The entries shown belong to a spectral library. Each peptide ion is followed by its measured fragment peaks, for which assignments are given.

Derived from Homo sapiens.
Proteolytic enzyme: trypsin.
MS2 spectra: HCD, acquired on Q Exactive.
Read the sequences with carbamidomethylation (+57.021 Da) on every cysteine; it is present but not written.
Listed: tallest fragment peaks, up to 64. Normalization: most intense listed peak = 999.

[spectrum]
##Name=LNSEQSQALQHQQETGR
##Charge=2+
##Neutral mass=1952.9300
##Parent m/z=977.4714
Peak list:
Masse 138.055 Int. 415
Masse 144.064 Int. 88
Masse 156.739 Int. 43
Masse 168.065 Int. 160
Masse 186.075 Int. 179
Masse 194.482 Int. 57
Masse 197.606 Int. 48
Masse 203.829 Int. 49
Masse 204.087 Int. 412
Masse 211.108 Int. 85 [b2-NH3]
Masse 216.097 Int. 89 [int(QS)]
Masse 223.107 Int. 84
Masse 228.134 Int. 163 [b2]
Masse 232.140 Int. 121 [y2]
Masse 266.126 Int. 61 [int(QH)]
Masse 287.134 Int. 78 [int(SQA)]
Masse 297.154 Int. 95 [b3-H2O]
Masse 315.166 Int. 100 [b3]
Masse 327.128 Int. 85
Masse 333.188 Int. 204 [y3]
Masse 341.146 Int. 66
Masse 366.139 Int. 119
Masse 462.229 Int. 175 [y4]
Masse 526.855 Int. 66
Masse 590.286 Int. 342 [y5]
Masse 691.838 Int. 155 [y12^2]
Masse 692.354 Int. 94
Masse 701.325 Int. 125 [y6-NH3]
Masse 718.349 Int. 443 [y6]
Masse 747.356 Int. 183 [y13-NH3^2]
Masse 755.869 Int. 91 [y13^2]
Masse 811.886 Int. 82 [y14-NH3^2]
Masse 820.380 Int. 116 [y14^2]
Masse 832.435 Int. 79
Masse 838.375 Int. 125 [y7-NH3]
Masse 855.405 Int. 999 [y7]
Masse 858.398 Int. 94 [b8]
Masse 863.912 Int. 282 [y15^2]
Masse 882.438 Int. 130
Masse 912.416 Int. 106 [y16-NH3^2]
Masse 920.935 Int. 89 [y16^2]
Masse 921.434 Int. 110 [y16^2+i]
Masse 926.418 Int. 131
Masse 960.444 Int. 105
Masse 966.446 Int. 161 [y8-NH3]
Masse 968.462 Int. 197 [parent-H2O^2]
Masse 971.478 Int. 84 [b9]
Masse 983.459 Int. 543 [y8]
Masse 1096.536 Int. 479 [y9]
Masse 1167.581 Int. 630 [y10]
Masse 1295.634 Int. 214 [y11]
Masse 1296.654 Int. 174
Masse 1364.635 Int. 98 [b12]
Masse 1365.659 Int. 146 [y12-NH3]
Masse 1366.642 Int. 111
Masse 1382.682 Int. 464 [y12]
Masse 1383.660 Int. 354
Masse 1384.700 Int. 151
Masse 1510.745 Int. 146 [y13]
Masse 1511.719 Int. 164
Posterior probability: 99%

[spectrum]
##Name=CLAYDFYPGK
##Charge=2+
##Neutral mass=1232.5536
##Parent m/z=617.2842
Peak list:
Masse 86.096 Int. 64 [immonium L/I]
Masse 90.001 Int. 15
Masse 92.663 Int. 22
Masse 101.071 Int. 52
Masse 116.016 Int. 25
Masse 120.080 Int. 62 [immonium F]
Masse 129.102 Int. 61 [y1-H2O]
Masse 130.086 Int. 37 [y1-NH3]
Masse 133.043 Int. 179 [a1]
Masse 136.075 Int. 143 [immonium Y]
Masse 147.112 Int. 102 [y1]
Masse 155.081 Int. 35 [int(PG)]
Masse 155.117 Int. 99
Masse 161.037 Int. 102
Masse 173.091 Int. 24
Masse 173.128 Int. 114
Masse 175.118 Int. 17
Masse 183.112 Int. 55
Masse 186.123 Int. 42 [y2-H2O]
Masse 196.143 Int. 18
Masse 197.127 Int. 21
Masse 201.105 Int. 78
Masse 201.123 Int. 37
Masse 204.133 Int. 184 [y2]
Masse 207.112 Int. 45 [int(AY-CO)]
Masse 214.154 Int. 22
Masse 228.114 Int. 25
Masse 229.100 Int. 131
Masse 235.107 Int. 56 [int(AY)]
Masse 244.128 Int. 29
Masse 246.126 Int. 999 [a2]
Masse 248.123 Int. 14
Masse 257.094 Int. 18
Masse 263.102 Int. 23 [int(DF)]
Masse 274.121 Int. 189 [b2]
Masse 279.097 Int. 64 [int(YD)]
Masse 283.143 Int. 23
Masse 283.175 Int. 49 [y3-H2O]
Masse 301.186 Int. 796 [y3]
Masse 328.132 Int. 16
Masse 329.180 Int. 41
Masse 345.158 Int. 173 [b3]
Masse 350.134 Int. 142 [int(AYD)]
Masse 426.165 Int. 62 [int(YDF)]
Masse 446.238 Int. 15 [y4-H2O]
Masse 464.249 Int. 89 [y4]
Masse 468.176 Int. 15
Masse 469.206 Int. 45
Masse 497.201 Int. 49 [int(AYDF)]
Masse 507.769 Int. 18
Masse 508.273 Int. 20
Masse 574.263 Int. 20
Masse 591.289 Int. 96
Masse 605.232 Int. 16 [b5-H2O]
Masse 611.317 Int. 42 [y5]
Masse 632.268 Int. 23
Masse 660.262 Int. 14
Masse 704.373 Int. 24
Masse 726.342 Int. 62 [y6]
Masse 791.404 Int. 124
Masse 889.407 Int. 67 [y7]
Masse 904.487 Int. 57
Masse 960.442 Int. 87 [y8]
Masse 1032.548 Int. 43
Posterior probability: 99%

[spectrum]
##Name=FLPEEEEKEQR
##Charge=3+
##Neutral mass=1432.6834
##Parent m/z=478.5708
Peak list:
Masse 101.071 Int. 95 [immonium Q]
Masse 102.055 Int. 216 [immonium E]
Masse 110.071 Int. 173
Masse 120.081 Int. 999 [immonium F]
Masse 126.054 Int. 47
Masse 129.065 Int. 62
Masse 129.102 Int. 299
Masse 130.049 Int. 48
Masse 130.086 Int. 96
Masse 131.081 Int. 70
Masse 136.075 Int. 407
Masse 141.066 Int. 68
Masse 147.112 Int. 163
Masse 157.096 Int. 51
Masse 158.092 Int. 47 [y1-NH3]
Masse 159.076 Int. 104
Masse 167.081 Int. 46
Masse 175.118 Int. 336 [y1]
Masse 187.071 Int. 207
Masse 197.128 Int. 103
Masse 199.107 Int. 337 [int(PE-CO)]
Masse 201.123 Int. 69
Masse 202.084 Int. 56
Masse 227.102 Int. 260 [int(PE)]
Masse 233.164 Int. 572 [a2]
Masse 240.097 Int. 61
Masse 240.133 Int. 46
Masse 241.079 Int. 71 [int(EE-H2O)]
Masse 244.165 Int. 52
Masse 247.107 Int. 234
Masse 259.091 Int. 74 [int(EE)]
Masse 261.158 Int. 48 [b2]
Masse 265.118 Int. 115
Masse 275.102 Int. 96
Masse 275.170 Int. 218
Masse 290.147 Int. 70
Masse 299.158 Int. 215
Masse 303.176 Int. 235 [y2]
Masse 312.176 Int. 51
Masse 315.130 Int. 74
Masse 356.145 Int. 98 [int(PEE)]
Masse 374.238 Int. 152
Masse 391.849 Int. 125 [y9^3]
Masse 412.158 Int. 71
Masse 413.223 Int. 75
Masse 432.218 Int. 157 [y3]
Masse 465.218 Int. 96 [y7-H2O^2]
Masse 474.225 Int. 67 [y7^2]
Masse 485.185 Int. 46 [int(PEEE)]
Masse 487.321 Int. 77
Masse 500.257 Int. 144
Masse 517.746 Int. 55
Masse 529.740 Int. 135 [y8-H2O^2]
Masse 538.744 Int. 122 [y8^2]
Masse 560.315 Int. 137 [y4]
Masse 587.271 Int. 389 [y9^2]
Masse 597.308 Int. 520
Masse 598.219 Int. 46
Masse 689.359 Int. 128 [y5]
Masse 712.339 Int. 88
Masse 818.406 Int. 165 [y6]
Masse 947.449 Int. 310 [y7]
Masse 949.432 Int. 50
Masse 1076.479 Int. 251 [y8]
Posterior probability: 99%